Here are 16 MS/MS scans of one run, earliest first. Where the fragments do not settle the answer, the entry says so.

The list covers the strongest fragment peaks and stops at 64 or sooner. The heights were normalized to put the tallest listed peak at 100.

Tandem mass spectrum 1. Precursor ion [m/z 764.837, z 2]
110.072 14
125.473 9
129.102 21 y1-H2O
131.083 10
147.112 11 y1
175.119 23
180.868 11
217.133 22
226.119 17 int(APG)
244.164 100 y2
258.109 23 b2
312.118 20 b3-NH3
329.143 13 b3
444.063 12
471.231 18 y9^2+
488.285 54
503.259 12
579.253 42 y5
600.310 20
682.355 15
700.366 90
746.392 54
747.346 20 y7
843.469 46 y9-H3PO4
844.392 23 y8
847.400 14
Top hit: QEAGDSPPPAPGT[+79.9663]PK
P(correct): 0.98
Alternatives: n/a
Intensity explained: 50%; Order not fixed by the main ion series: Q1-E2, G4-S6, P9-A10, P11-T13

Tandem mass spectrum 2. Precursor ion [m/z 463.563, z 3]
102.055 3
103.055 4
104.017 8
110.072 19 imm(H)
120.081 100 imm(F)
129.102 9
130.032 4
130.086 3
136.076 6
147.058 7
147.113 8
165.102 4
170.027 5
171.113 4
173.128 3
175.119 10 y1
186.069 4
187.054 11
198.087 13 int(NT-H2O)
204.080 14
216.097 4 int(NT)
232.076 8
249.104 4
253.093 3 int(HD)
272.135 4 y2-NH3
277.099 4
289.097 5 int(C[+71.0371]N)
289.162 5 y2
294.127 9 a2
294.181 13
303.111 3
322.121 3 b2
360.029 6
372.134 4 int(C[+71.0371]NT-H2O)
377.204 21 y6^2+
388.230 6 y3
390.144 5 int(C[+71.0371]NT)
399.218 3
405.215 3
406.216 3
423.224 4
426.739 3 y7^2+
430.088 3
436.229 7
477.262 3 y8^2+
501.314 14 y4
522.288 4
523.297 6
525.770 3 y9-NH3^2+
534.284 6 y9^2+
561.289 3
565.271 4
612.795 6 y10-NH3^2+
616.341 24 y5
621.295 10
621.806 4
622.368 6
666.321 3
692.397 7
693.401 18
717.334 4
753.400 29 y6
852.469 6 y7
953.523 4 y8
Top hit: FC[+71.0371]NTVHDIVNR
P(correct): 0.75
Alternatives: n/a

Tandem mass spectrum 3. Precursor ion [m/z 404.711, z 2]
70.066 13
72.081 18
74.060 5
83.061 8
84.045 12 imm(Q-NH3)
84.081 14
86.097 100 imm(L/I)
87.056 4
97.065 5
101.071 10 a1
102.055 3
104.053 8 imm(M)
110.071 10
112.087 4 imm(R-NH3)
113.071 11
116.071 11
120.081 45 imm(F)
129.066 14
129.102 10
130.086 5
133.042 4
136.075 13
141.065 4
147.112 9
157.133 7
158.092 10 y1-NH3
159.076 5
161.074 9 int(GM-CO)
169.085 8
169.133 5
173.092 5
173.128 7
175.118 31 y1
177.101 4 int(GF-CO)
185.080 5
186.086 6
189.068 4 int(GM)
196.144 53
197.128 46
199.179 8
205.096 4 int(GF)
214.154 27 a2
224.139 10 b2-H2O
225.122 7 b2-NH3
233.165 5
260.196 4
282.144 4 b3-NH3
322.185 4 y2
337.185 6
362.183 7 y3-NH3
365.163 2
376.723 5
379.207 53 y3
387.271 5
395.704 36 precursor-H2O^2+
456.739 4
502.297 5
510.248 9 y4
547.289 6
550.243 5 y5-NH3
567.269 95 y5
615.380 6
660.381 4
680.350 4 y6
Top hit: QIGMGFR
P(correct): 0.99
Alternatives: n/a
Intensity explained: 58%; Order not fixed by the main ion series: none

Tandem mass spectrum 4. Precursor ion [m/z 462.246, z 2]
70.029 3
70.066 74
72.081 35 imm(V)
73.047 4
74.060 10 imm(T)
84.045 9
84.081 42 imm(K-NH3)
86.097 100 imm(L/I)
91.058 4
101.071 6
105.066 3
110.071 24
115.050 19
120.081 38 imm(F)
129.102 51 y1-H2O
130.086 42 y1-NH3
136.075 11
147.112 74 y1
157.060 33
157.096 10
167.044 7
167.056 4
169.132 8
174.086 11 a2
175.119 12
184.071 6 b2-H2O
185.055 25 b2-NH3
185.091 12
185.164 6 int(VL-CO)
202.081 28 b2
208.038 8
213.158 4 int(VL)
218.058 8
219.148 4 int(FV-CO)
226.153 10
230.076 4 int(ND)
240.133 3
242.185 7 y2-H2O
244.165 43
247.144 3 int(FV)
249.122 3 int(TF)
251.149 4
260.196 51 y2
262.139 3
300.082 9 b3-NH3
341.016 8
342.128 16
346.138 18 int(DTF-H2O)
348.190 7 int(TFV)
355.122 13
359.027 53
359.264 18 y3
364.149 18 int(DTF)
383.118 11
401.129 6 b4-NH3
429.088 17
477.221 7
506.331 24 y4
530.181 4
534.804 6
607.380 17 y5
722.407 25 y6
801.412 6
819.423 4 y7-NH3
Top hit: SNDTFVLK
P(correct): 0.99
Alternatives: n/a
Intensity explained: 60%; Order not fixed by the main ion series: S1-N2

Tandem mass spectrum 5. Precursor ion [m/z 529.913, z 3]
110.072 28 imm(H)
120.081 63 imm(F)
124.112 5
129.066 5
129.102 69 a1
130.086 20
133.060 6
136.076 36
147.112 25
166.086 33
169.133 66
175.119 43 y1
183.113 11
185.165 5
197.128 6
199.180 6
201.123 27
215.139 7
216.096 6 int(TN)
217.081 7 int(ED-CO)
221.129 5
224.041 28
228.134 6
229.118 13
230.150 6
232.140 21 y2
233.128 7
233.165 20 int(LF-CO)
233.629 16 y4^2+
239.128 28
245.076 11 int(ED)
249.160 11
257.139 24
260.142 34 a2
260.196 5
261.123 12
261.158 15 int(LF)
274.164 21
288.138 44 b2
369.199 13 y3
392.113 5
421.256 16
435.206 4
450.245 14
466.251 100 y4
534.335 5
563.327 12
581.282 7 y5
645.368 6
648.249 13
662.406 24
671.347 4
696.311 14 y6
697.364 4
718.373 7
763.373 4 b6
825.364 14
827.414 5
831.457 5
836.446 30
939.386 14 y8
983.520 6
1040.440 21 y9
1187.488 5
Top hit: [+43.0058]-IMLFTNEDDPHGR
P(correct): 0.80
Alternatives: n/a

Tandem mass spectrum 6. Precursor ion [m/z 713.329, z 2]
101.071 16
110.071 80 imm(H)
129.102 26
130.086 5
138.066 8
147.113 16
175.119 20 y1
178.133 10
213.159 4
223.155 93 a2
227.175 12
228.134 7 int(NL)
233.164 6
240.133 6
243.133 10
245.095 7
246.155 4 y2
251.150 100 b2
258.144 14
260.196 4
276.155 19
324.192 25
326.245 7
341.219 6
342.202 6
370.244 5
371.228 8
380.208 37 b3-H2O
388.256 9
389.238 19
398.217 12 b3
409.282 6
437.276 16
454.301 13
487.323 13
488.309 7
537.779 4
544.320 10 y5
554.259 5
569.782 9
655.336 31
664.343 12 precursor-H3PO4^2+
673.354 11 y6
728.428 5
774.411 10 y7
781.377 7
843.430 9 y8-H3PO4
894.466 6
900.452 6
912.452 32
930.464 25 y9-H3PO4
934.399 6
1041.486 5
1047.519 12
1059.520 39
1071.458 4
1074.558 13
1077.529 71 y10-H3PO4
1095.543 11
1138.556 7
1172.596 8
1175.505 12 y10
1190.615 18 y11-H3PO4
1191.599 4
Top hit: HLFSS[+79.9663]TENLAAR
P(correct): 0.65
Alternatives: HLFS[+79.9663]STENLAAR [0.30]

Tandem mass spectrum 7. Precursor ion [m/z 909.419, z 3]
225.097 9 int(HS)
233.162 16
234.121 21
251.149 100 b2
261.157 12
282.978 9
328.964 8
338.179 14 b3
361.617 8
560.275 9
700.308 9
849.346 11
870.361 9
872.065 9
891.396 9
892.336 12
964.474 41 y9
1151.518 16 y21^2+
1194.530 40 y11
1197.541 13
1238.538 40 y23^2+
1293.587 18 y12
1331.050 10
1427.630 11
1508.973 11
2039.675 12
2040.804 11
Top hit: LHSSPQMAAQHNMVDDGSGGVEIW[+3.9949]R
P(correct): 0.35
Alternatives: n/a

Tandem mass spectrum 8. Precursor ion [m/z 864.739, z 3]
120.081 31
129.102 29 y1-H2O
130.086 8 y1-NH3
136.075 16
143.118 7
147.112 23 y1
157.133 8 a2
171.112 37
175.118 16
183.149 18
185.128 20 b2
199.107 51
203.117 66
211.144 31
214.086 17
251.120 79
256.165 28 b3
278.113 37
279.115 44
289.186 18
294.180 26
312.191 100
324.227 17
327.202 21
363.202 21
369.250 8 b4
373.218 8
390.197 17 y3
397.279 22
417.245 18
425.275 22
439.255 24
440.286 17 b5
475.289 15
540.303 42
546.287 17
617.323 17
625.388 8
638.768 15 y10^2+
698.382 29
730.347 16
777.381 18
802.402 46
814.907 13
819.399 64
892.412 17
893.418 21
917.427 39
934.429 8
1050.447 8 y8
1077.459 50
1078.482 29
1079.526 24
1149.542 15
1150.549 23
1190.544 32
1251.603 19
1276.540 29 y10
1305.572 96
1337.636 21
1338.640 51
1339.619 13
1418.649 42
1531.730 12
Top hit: LAALALASSENSSTPEEC[+57.0215]EE[+14.0157]VNEK
P(correct): 0.10
Alternatives: LAALALASSENSSTPEEC[+57.0215]E[+14.0157]EVNEK [0.10]; LAALALASSENSSTPEE[+14.0157]C[+57.0215]EEVNEK [0.10]

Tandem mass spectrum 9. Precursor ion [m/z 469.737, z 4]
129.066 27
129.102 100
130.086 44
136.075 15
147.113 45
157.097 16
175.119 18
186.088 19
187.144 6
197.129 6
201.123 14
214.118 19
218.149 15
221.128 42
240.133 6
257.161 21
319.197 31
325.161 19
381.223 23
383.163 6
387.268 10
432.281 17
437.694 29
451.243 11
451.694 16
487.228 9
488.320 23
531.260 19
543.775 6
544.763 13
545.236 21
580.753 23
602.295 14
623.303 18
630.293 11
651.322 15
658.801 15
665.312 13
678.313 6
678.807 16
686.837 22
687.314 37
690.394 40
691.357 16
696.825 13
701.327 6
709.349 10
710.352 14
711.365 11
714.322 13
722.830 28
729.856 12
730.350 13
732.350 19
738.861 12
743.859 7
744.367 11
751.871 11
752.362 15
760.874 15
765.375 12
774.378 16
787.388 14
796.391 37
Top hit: unassigned

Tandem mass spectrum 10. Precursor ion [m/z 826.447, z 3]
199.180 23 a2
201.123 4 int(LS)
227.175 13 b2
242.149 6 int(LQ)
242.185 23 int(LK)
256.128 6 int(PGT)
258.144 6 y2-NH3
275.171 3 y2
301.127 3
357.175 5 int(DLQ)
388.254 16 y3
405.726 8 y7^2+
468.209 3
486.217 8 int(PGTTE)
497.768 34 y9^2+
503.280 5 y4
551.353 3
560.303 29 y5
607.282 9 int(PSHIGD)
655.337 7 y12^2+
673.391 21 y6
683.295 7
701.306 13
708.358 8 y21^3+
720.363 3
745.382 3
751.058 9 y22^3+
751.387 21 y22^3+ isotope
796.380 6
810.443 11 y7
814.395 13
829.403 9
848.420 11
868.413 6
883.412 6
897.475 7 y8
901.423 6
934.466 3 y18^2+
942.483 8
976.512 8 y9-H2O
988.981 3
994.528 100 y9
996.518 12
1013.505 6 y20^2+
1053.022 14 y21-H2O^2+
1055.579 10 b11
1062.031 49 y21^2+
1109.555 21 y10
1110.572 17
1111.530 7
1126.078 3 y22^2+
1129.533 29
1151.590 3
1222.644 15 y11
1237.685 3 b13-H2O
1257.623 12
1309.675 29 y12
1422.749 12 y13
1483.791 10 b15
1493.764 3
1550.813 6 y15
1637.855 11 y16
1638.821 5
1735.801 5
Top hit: ILKPGTTESGALSLDPSHIGDLQK
P(correct): 0.99
Alternatives: n/a
Intensity explained: 75%; Order not fixed by the main ion series: G5-T6, T7-E8, G10-A11, Q23-K24

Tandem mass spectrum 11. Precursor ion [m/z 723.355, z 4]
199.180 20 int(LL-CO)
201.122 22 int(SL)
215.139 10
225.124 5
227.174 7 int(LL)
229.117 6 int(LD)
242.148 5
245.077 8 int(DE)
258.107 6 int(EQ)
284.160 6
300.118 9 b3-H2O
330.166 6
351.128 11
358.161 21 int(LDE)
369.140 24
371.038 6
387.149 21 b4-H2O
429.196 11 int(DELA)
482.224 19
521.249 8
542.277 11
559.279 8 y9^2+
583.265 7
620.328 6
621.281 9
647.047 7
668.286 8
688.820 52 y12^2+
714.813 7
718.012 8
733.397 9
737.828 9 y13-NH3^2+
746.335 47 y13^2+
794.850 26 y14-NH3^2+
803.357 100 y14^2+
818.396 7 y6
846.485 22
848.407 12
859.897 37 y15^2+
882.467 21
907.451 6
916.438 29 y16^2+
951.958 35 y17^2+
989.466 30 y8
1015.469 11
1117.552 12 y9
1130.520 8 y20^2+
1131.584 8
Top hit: ESTSLLDELALINN[+0.9840]GSDKGNEQEKER
P(correct): 0.90
Alternatives: n/a
Intensity explained: 68%; Order not fixed by the main ion series: E1-L6, D7-L9, G15-D17, G19-N20, E21-R26

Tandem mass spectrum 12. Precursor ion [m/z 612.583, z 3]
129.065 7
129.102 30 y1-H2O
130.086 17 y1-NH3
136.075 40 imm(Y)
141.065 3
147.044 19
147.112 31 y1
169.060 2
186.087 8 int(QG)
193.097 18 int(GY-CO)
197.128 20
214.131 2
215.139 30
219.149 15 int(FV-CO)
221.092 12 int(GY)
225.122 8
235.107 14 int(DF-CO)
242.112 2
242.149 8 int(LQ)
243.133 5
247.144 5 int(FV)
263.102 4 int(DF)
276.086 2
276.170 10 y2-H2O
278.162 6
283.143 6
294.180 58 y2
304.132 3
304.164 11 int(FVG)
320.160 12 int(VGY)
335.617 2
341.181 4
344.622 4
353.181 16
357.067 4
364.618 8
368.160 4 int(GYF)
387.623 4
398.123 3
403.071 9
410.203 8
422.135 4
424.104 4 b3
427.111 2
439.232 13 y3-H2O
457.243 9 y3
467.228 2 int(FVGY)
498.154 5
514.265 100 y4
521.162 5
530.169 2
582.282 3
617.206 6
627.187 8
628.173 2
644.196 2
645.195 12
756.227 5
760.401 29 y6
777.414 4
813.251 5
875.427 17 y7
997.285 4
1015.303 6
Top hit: ELQGYESTDFVGYFK and an iron(III) ion in place of three protons (+52.911 Da), position not fixed by the fragments
P(correct): 0.90
Alternatives: n/a

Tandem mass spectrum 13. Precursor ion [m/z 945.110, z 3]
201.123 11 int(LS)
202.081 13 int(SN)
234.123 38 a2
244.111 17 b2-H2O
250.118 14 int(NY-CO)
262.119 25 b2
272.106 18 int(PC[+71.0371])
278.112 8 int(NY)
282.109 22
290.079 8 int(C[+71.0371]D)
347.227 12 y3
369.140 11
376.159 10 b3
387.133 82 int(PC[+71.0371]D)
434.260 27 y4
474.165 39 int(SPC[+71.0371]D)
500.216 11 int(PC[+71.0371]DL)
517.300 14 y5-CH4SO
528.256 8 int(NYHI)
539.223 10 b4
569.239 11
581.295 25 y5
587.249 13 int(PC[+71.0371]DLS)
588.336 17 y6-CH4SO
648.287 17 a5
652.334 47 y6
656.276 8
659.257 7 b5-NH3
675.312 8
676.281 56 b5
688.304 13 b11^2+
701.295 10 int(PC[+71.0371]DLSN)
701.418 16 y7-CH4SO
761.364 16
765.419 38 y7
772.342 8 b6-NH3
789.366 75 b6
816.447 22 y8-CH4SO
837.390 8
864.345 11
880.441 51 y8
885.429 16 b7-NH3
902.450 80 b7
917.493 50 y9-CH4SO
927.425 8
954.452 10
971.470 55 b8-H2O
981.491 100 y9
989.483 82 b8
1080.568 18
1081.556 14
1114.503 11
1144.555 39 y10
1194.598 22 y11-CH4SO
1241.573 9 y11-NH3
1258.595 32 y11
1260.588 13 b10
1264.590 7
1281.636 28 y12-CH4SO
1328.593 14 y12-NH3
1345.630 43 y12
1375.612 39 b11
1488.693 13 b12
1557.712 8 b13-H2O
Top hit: NFNYHILSPC[+71.0371]DLSNYTDLAM[+15.9949]STVK
P(correct): 0.75
Alternatives: n/a

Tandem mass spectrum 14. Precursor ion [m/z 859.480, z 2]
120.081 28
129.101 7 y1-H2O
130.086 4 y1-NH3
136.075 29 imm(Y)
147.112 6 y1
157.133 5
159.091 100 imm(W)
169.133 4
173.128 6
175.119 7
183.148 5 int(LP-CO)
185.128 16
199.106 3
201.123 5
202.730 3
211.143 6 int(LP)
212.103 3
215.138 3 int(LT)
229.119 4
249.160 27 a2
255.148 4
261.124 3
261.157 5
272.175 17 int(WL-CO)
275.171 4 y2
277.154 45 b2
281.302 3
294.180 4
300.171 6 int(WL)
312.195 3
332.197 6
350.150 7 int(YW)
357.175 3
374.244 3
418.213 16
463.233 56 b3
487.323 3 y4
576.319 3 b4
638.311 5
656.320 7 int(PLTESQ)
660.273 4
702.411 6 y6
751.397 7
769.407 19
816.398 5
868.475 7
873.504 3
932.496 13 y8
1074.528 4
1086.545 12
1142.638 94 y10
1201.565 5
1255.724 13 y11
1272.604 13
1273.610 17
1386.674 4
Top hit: IYWLPLTESQIVQK
P(correct): 0.99
Alternatives: n/a
Intensity explained: 66%; Order not fixed by the main ion series: I1-Y2, P5-L6, T7-E8, S9-Q10, I11-V12

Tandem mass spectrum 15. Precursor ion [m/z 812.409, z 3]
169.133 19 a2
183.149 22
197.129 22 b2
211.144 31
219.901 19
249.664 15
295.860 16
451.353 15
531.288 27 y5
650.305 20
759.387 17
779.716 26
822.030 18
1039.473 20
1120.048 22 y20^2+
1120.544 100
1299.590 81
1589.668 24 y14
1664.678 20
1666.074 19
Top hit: VPPVLQVLHC[+57.0215]GDE[+14.0157]SMLDIGGER
P(correct): 0.20
Alternatives: VPPVLQVLHC[+57.0215]GD[+14.0157]ESMLDIGGER [0.15]

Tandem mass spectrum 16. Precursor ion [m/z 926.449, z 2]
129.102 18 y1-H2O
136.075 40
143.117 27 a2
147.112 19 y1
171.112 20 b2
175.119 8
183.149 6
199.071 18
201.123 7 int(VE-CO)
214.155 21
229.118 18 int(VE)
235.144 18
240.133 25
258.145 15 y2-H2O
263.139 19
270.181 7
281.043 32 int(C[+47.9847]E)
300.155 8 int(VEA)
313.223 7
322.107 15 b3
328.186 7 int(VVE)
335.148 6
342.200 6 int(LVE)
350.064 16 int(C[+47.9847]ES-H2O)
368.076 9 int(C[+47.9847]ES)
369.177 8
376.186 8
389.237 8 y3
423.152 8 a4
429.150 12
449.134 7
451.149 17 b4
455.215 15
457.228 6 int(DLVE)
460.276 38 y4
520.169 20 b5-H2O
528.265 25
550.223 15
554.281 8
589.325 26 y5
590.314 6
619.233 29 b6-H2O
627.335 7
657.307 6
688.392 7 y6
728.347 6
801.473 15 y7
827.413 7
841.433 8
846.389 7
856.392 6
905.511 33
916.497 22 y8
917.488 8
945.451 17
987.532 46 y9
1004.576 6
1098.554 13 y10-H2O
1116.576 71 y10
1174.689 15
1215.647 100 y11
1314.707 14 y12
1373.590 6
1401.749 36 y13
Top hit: GLC[+47.9847]ESVVEADLVEALEK
P(correct): 0.90
Alternatives: n/a
Intensity explained: 63%; Order not fixed by the main ion series: G1-L2, L15-E16

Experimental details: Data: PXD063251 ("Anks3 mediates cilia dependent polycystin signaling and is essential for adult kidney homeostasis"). Derived from Mus musculus. The sample: strain: Pkd1 flox/flox; Pax8rtTA; TetOCre; material: primary kidney cell culture; extract: anti-Anks3 immunoprecipitate, 75 kDa gel band. Digestion enzyme: trypsin. The instrument in this experiment was Q Exactive Plus.